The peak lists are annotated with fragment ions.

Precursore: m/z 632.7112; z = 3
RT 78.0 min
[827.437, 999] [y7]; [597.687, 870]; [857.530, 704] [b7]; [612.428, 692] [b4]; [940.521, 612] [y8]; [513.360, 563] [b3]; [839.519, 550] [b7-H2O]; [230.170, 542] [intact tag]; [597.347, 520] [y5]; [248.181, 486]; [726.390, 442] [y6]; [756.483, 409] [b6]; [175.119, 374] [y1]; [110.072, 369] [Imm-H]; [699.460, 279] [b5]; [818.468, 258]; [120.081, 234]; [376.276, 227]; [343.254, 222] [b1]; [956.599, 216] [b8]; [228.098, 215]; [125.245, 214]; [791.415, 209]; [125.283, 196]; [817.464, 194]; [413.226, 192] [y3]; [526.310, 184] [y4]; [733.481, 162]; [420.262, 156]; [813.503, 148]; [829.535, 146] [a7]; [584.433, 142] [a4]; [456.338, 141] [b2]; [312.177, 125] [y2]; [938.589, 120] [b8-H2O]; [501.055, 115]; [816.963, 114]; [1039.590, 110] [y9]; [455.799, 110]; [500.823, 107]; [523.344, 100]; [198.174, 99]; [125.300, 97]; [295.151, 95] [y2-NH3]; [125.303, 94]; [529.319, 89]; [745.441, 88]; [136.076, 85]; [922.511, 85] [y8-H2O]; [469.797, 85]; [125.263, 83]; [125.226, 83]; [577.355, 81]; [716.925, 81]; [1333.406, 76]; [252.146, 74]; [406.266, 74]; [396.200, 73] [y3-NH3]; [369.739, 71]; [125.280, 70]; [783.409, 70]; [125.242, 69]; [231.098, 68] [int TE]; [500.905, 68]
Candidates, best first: {"(+229.16)-LLGVSGTVLTEALTHR": 0.99}
Molecular formula: C81[13C]4H147N22[15N]O25 | Error: +3.9 ppm | Source protein: Myosin Ic, paralog b (MYO1C, A0A8C5FXA3) | Residues: 341-356 | Organism: Gadus morhua | Residues whose order the peaks leave open: none

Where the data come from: Derived from Gadus morhua. Experimental condition: material: liver. Digestion enzyme: trypsin. For these measurements the instrument was Q Exactive and fragmentation was done by HCD.